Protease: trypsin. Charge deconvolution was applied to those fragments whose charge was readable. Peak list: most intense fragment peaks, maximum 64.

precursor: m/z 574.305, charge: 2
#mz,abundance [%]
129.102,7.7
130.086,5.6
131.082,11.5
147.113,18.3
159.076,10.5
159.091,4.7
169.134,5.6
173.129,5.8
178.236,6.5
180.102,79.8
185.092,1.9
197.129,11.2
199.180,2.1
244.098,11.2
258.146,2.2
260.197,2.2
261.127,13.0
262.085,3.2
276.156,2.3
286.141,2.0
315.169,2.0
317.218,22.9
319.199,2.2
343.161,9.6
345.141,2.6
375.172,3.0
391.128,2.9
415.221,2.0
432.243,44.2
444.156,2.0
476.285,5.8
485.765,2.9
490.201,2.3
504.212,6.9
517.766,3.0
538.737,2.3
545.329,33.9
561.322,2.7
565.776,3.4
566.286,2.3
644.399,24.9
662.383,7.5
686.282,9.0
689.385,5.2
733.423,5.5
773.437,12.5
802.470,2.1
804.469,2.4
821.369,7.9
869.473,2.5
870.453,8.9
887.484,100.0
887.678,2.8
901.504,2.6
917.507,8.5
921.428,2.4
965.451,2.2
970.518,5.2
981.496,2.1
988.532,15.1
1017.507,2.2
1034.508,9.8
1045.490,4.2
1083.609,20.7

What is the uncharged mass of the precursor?
A neutral mass of 1146.595 Da follows from (m/z − 1.00728) × 2.

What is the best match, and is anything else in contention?
LM(ox)NEVLN(deam)GIK
Match probability: 99%

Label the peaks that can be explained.
887.484,y_8
432.243,y_4
545.329,y_5
644.399,y_6
317.218,y_3
147.113,y_1
261.127,b_2
773.437,y_7
197.129,b_2-CH4SO
1034.508,y_9
343.161,int NEV
870.453,y_8-NH3
129.102,y_1-H2O
504.212,b_4
130.086,y_1-NH3
970.518,y_9-CH4SO
262.085,int M(ox)N
375.172,b_3
517.766,y_9^2
391.128,int M(ox)NE
485.765,y_9-CH4SO^2
869.473,y_8-H2O
260.197,y_2
415.221,y_4-NH3
286.141,int LN(deam)G

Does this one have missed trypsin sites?
No site was missed.

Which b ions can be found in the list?
b2, b3 and b4.